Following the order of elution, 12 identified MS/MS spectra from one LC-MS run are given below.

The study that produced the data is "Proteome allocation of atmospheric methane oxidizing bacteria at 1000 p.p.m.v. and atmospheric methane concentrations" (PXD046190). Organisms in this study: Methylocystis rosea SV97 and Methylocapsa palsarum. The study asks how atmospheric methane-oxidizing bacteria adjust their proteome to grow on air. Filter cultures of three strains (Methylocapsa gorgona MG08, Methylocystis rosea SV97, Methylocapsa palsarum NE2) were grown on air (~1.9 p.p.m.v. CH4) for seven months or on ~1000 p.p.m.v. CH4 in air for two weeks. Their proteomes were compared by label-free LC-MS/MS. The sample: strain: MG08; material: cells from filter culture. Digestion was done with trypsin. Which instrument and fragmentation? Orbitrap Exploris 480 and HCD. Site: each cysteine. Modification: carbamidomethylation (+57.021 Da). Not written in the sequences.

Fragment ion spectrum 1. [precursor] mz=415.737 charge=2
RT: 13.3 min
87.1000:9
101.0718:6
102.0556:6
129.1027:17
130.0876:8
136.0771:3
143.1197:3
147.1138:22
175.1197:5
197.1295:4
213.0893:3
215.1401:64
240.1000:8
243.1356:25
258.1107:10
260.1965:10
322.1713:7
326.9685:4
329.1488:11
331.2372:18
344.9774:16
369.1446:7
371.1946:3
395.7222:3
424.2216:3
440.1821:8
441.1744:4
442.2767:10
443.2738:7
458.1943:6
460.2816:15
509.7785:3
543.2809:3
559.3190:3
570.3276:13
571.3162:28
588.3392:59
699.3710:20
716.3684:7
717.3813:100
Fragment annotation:
mz,ion
147.1138,y1
260.1965,y2
331.2372,y3
460.2816,y4
588.3392,y5
717.3813,y6
243.1356,b2
371.1946,b3
129.1027,y1-H2O
130.0876,y1-NH3
570.3276,y5-H2O
571.3162,y5-NH3
699.3710,y6-H2O
215.1401,a2
240.1000,int. EQ-H2O
258.1107,int. EQ
329.1488,int. QEA
458.1943,int. EQEA
101.0718,Q immonium
102.0556,E immonium
Peptide candidates:
1. IEQEALK: firm

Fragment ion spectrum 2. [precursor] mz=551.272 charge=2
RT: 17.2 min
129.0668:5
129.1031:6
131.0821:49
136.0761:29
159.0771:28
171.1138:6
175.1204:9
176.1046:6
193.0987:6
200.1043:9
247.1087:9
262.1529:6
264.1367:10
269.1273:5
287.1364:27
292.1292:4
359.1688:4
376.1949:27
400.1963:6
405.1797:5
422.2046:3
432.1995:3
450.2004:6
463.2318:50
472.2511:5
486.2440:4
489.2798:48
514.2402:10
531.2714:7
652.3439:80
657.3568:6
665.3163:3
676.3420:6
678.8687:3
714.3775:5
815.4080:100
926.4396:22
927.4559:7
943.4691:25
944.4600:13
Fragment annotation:
mz,ion
175.1204,y1
262.1529,y2
376.1949,y3
489.2798,y4
652.3439,y5
815.4080,y6
943.4691,y7
159.0771,b2
287.1364,b3
450.2004,b4
359.1688,y3-NH3
472.2511,y4-NH3
926.4396,y7-NH3
463.2318,y7-H2O^2
269.1273,b3-H2O
131.0821,a2
422.2046,a4
200.1043,int. AQ
264.1367,int. QY-CO
292.1292,int. QY
136.0761,Y immonium
Peptide candidates:
1. SAQYYINSR: firm

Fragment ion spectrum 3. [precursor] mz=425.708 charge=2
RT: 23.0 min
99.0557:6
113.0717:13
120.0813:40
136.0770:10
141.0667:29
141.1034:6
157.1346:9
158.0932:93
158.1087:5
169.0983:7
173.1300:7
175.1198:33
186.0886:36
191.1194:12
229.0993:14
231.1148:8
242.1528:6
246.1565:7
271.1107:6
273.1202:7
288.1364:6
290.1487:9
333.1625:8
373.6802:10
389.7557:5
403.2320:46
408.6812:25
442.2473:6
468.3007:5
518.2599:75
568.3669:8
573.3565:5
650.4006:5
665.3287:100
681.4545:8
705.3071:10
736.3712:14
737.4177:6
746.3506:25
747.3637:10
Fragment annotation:
mz,ion
175.1198,y1
290.1487,y2
403.2320,y3
518.2599,y4
665.3287,y5
736.3712,y6
186.0886,b2
273.1202,y2-NH3
158.0932,a2
120.0813,F immonium
Peptide candidates:
1. NAFDLDR: firm

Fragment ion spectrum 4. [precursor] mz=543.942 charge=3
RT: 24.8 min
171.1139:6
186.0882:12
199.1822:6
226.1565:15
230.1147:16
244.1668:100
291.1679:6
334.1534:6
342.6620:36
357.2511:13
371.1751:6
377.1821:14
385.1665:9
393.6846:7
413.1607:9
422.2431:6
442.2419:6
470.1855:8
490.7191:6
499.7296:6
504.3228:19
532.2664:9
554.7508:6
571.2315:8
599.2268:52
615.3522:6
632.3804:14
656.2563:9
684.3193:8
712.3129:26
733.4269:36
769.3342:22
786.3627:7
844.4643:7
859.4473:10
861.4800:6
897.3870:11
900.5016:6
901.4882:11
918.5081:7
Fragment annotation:
mz,ion
244.1668,y2
357.2511,y3
504.3228,y4
632.3804,y5
733.4269,y6
861.4800,y7
918.5081,y8
413.1607,b4
470.1855,b5
599.2268,b6
712.3129,b7
769.3342,b8
385.1665,b8^2
897.3870,b9
499.7296,b10^2
226.1565,y2-H2O
615.3522,y5-NH3
844.4643,y7-NH3
422.2431,y7-H2O^2
900.5016,y8-H2O
901.4882,y8-NH3
490.7191,b10-H2O^2
554.7508,b11-H2O^2
571.2315,a6
684.3193,a7
171.1139,int. IG
186.0882,int. GQ
230.1147,int. QT
377.1821,int. TQF
Peptide candidates:
1. GSMHGEIGQTQFLPK: firm

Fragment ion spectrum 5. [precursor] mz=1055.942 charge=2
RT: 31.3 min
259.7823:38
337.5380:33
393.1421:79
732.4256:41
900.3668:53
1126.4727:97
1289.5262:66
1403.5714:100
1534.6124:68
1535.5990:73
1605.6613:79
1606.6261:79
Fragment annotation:
mz,ion
1126.4727,y10
1289.5262,y11
1403.5714,y12
1534.6124,y13
1605.6613,y14
393.1421,b3
Peptide candidates:
1. YNDLAMNYSDETADEMTK: good

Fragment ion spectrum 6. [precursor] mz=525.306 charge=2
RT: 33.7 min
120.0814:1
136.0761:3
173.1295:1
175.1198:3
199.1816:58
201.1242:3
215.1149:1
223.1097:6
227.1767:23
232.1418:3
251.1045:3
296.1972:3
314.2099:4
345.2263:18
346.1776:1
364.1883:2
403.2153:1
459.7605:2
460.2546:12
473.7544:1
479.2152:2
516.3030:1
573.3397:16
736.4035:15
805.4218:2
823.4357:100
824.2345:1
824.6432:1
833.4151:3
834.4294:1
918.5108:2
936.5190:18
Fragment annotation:
mz,ion
175.1198,y1
232.1418,y2
345.2263,y3
460.2546,y4
573.3397,y5
736.4035,y6
823.4357,y7
936.5190,y8
227.1767,b2
314.2099,b3
215.1149,y2-NH3
805.4218,y7-H2O
403.2153,y7-H2O^2
918.5108,y8-H2O
459.7605,y8-H2O^2
296.1972,b3-H2O
199.1816,a2
516.3030,precursor-H2O^2
173.1295,int. LS-CO
201.1242,int. LS
223.1097,int. SY-CO
251.1045,int. SY
346.1776,int. LSY-H2O
364.1883,int. LSY
479.2152,int. SYLD
136.0761,Y immonium
Peptide candidates:
1. ILSYLDIGR: firm

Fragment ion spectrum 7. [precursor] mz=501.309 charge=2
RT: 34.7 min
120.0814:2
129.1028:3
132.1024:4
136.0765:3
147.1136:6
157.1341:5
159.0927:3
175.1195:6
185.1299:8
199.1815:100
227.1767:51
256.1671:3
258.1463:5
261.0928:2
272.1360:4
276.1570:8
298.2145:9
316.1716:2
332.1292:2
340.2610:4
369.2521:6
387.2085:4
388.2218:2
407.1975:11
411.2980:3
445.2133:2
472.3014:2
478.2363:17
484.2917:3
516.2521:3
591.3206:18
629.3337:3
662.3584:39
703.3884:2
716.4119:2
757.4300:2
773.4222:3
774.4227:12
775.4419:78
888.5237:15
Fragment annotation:
mz,ion
147.1136,y1
276.1570,y2
407.1975,y3
478.2363,y4
591.3206,y5
662.3584,y6
775.4419,y7
388.2218,y7^2
888.5237,y8
227.1767,b2
340.2610,b3
411.2980,b4
129.1028,y1-H2O
258.1463,y2-H2O
757.4300,y7-H2O
199.1815,a2
157.1341,int. LA-CO
185.1299,int. LA
256.1671,int. ALA
261.0928,int. ME
298.2145,int. LLA
316.1716,int. LAM
332.1292,int. AME
369.2521,int. LALA
387.2085,int. ALAM
445.2133,int. LAME
Peptide candidates:
1. LLLALAMEK: firm

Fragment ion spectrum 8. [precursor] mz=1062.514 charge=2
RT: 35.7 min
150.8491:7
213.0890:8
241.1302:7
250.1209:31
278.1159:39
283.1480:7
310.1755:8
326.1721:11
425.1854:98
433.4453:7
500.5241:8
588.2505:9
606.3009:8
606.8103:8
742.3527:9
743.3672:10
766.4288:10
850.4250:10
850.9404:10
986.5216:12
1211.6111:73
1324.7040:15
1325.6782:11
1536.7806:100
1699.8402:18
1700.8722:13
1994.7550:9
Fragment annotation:
mz,ion
310.1755,y2
1211.6111,y10
1324.7040,y11
1536.7806,y13
1699.8402,y14
850.4250,y14^2
278.1159,b2
425.1854,b3
588.2505,b4
250.1209,a2
213.0890,int. PD
326.1721,int. PDL
Peptide candidates:
1. NYFYPDLPQGYQISQYK: good

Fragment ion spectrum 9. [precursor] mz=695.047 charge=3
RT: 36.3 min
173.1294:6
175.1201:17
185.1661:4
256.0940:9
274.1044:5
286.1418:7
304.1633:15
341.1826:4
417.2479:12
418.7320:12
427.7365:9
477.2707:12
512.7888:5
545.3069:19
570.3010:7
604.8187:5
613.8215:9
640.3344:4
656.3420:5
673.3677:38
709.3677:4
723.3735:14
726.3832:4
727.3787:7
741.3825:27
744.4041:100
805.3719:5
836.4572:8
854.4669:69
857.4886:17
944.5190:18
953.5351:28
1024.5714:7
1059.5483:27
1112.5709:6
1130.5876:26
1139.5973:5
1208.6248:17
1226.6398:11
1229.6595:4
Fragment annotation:
mz,ion
175.1201,y1
304.1633,y2
417.2479,y3
545.3069,y4
673.3677,y5
744.4041,y6
857.4886,y7
944.5190,y8
1139.5973,b11
570.3010,b11^2
1226.6398,b12
613.8215,b12^2
656.3420,y5-NH3
727.3787,y6-NH3
1208.6248,b12-H2O
604.8187,b12-H2O^2
Peptide candidates:
1. KPETEAALVAESIAQQLER: good

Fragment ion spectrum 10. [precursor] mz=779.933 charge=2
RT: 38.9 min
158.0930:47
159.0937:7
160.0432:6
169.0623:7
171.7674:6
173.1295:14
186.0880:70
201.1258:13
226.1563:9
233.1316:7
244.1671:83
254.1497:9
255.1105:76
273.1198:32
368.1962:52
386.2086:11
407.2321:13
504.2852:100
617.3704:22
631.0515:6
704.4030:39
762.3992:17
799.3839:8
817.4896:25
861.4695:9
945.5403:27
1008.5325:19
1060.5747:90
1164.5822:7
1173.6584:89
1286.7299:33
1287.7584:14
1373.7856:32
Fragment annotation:
mz,ion
244.1671,y2
407.2321,y3
504.2852,y4
617.3704,y5
704.4030,y6
817.4896,y7
945.5403,y8
1060.5747,y9
1173.6584,y10
1286.7299,y11
1373.7856,y12
186.0880,b2
273.1198,b3
386.2086,b4
226.1563,y2-H2O
169.0623,b2-NH3
255.1105,b3-H2O
368.1962,b4-H2O
158.0930,a2
173.1295,int. SL-CO
201.1258,int. SL
Peptide candidates:
1. NASLLDQLSLPYPK: firm

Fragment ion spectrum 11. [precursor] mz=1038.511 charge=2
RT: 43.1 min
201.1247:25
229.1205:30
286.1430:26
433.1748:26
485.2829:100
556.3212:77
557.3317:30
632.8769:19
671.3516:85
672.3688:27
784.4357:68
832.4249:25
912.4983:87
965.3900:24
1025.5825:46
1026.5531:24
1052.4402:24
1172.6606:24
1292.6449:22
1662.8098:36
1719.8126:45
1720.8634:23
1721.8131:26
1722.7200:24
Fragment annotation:
mz,ion
485.2829,y4
556.3212,y5
671.3516,y6
784.4357,y7
912.4983,y8
1025.5825,y9
1172.6606,y10
1662.8098,y14
1719.8126,y15
229.1205,b2
286.1430,b3
201.1247,a2
433.1748,int. GPYD
Peptide candidates:
1. DIGAGPYDDFLQIDAPVNR: firm

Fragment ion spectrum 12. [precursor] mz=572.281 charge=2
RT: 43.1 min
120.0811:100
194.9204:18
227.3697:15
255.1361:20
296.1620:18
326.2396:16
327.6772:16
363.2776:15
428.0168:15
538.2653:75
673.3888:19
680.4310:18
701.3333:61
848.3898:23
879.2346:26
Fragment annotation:
mz,ion
538.2653,y4
701.3333,y5
848.3898,y6
296.1620,b3
120.0811,F immonium
Peptide candidates:
1. [-17.0265]-QIAFYSFER: good